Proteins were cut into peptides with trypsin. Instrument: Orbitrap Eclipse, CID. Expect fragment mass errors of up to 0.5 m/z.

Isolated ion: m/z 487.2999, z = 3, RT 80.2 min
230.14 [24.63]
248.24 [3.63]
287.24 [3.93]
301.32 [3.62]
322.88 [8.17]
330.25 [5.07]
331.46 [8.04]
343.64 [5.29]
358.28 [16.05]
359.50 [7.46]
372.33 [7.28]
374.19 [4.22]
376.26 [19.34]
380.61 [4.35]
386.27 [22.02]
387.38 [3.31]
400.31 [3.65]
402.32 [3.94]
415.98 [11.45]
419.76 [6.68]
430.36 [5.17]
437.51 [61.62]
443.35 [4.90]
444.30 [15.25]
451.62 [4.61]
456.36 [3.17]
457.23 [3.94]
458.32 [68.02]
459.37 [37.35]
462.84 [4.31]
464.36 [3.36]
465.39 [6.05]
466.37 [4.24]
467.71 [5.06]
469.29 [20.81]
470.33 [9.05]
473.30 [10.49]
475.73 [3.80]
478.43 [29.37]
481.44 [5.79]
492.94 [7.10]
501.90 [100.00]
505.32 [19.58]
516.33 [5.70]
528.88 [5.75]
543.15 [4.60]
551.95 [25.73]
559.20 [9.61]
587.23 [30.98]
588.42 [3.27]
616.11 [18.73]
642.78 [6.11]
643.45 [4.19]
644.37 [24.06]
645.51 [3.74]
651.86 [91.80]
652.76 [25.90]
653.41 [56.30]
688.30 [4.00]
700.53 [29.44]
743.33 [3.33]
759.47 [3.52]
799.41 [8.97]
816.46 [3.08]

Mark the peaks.
376.26: y1, 505.32: y2, 331.46: y3(2+), 437.51: y5(2+), 501.90: y6(2+), 458.32: b2, 587.23: b3, 700.53: b4, 799.41: b5, 478.43: b6(2+), 358.28: y1-18, 643.45: y3-18, 644.37: y3-17, 469.29: b6-18(2+), 430.36: a2, 559.20: y7(2+) or a3, 588.42: b3 13C, 645.51: y3-17 13C

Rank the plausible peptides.
- [+229.1629]-LDELVREK[+229.1629]: 99%

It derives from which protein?
GRIP and coiled-coil domain-containing protein 2 (Gcc2, Q8CHG3), residues 647 to 654.